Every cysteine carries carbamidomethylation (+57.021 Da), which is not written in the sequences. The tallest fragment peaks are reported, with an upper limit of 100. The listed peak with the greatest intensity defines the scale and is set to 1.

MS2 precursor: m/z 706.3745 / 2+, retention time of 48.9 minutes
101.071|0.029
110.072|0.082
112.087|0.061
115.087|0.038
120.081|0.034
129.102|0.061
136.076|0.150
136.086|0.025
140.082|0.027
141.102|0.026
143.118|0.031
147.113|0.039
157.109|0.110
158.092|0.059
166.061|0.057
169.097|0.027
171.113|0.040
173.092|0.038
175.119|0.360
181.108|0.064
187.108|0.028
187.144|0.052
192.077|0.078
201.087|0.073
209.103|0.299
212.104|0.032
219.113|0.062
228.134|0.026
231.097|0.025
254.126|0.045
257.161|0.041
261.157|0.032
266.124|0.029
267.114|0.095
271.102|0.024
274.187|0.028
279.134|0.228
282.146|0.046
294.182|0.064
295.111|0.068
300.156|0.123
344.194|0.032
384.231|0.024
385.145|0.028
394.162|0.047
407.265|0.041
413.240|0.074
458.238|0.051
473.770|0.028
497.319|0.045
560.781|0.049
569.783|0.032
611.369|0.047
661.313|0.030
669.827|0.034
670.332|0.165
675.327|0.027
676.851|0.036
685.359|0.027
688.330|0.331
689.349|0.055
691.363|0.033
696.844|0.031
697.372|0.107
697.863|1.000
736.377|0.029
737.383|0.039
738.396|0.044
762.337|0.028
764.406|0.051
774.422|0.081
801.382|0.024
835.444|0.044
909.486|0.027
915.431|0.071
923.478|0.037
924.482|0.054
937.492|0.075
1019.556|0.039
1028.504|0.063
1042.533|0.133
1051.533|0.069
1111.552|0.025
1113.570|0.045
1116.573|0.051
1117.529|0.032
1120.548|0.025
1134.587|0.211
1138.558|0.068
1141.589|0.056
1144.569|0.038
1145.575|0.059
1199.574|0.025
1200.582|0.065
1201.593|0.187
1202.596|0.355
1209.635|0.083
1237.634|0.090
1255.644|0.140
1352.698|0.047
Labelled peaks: nothing assigned
Candidates, best first: no peptide assigned

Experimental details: The origin of the sample is Methylocystis hydrogenophila. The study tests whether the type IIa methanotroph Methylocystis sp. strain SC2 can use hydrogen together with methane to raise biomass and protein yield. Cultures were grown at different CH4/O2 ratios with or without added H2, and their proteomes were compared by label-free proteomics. Digested with trypsin. Instrument for these spectra: Q Exactive.